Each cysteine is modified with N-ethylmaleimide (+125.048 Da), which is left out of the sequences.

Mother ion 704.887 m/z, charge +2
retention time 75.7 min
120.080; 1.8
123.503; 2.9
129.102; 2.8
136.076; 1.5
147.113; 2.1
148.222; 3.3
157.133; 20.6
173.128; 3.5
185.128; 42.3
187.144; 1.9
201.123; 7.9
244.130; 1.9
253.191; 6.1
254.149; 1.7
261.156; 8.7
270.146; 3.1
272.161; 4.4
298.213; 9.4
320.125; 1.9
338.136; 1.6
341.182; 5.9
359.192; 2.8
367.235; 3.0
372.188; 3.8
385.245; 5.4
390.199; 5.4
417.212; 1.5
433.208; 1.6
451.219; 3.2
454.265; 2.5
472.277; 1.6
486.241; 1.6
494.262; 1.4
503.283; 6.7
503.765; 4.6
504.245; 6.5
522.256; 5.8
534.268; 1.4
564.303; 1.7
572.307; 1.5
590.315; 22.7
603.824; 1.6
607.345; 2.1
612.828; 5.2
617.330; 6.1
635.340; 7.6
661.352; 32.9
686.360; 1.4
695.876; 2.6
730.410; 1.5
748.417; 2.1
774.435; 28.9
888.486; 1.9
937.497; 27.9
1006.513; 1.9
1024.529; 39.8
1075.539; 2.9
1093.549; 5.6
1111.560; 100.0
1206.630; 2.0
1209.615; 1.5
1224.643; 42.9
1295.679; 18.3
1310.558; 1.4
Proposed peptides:
#1 IAISSYLASLENK 0.99
PTMs: none; Monoisotopic mass: 1407.7609 Da; Cleavages seen: 12 of 12; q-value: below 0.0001; Observed mass: 1407.759 Da; Peptide ends: one end was not made by the enzyme
Marked peaks:
- 129.10: y(1)-H2O
- 136.08: imm Y
- 147.11: y(1)
- 157.13: a(2)
- 173.13: internal IS-CO
- 185.13: b(2)
- 201.12: internal IS
- 244.13: y(2)-NH3
- 254.15: internal AIS-H2O
- 261.16: y(2)
- 272.16: internal AIS
- 298.21: b(3)
- 320.13: internal SSY-H2O
- 338.14: internal SSY
- 359.19: internal AISS
- 367.24: b(4)-H2O
- 372.19: y(3)-H2O
- 385.25: b(4)
- 390.20: y(3)
- 451.22: internal ISSY
- 454.27: b(5)-H2O
- 472.28: b(5)
- 503.28: y(4)
- 503.77: y(9)-H2O(2+)
- 572.31: y(5)-H2O
- 590.32: y(5)
- 603.82: y(11)-H2O(2+)
- 607.35: a(6)
- 612.83: y(11)(2+)
- 617.33: b(6)-H2O
- 635.34: b(6)
- 661.35: y(6)
- 695.88: p-H2O(2+)
- 730.41: b(7)-H2O
- 748.42: b(7)
- 774.44: y(7)
- 888.49: b(9)-H2O
- 937.50: y(8)
- 1006.51: y(9)-H2O
- 1024.53: y(9)
- 1093.55: y(10)-H2O
- 1111.56: y(10)
- 1206.63: y(11)-H2O
- 1224.64: y(11)
- 1295.68: y(12)

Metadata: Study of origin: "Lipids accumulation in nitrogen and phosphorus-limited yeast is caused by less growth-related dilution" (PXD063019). Species in the dataset: Yarrowia lipolytica and Rhodotorula toruloides. Experimental condition: strain: IFO0880; material: cells; method: label-free data-dependent acquisition, Orbitrap Fusion Lumos. Enzymatic digestion was performed using trypsin. Fragmentation by HCD.